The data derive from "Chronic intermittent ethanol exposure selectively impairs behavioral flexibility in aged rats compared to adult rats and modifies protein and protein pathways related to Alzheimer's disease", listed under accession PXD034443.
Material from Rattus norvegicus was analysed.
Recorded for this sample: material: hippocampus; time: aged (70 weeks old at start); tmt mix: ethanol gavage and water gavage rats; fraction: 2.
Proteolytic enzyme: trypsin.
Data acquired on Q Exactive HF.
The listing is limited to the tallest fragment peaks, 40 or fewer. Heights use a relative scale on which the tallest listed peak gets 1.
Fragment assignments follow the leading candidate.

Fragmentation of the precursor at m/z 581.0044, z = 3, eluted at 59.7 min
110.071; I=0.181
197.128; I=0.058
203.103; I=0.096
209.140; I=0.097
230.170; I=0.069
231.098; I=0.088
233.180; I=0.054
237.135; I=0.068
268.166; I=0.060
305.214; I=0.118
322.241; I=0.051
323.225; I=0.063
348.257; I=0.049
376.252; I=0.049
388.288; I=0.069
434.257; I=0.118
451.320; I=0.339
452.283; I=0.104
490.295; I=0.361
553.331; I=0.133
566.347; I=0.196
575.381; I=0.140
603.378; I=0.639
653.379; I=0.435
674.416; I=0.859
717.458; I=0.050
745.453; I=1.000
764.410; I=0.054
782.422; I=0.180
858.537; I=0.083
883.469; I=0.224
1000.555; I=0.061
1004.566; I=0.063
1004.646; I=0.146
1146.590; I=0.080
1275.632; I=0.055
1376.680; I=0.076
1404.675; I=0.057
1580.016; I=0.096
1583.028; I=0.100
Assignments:
b5: 745.453
b4: 674.416
b3: 603.378
y3: 653.379
b2: 490.295
y1: 451.320
y5: 883.469
y2: 566.347
y4: 782.422
a3: 575.381
tag ion: 305.214
int(TE-CO): 203.103
int(TE): 231.098
b6: 858.537
y4-H2O: 764.410
a5: 717.458
a1: 348.257
b1: 376.252
Rank 1: (tmtpro)-ANIAAITESDK(tmtpro) (very high, 99%)
Modified residues: a TMTpro tag on the N-terminus and a TMTpro tag on K11; Calculated mass: 1739.9915 Da; Mass error: -0.1 ppm; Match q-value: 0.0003; Source protein: Beta-secretase 1 (Bace1, P56819); Residues: 158-168; Residues the ladder does not order: none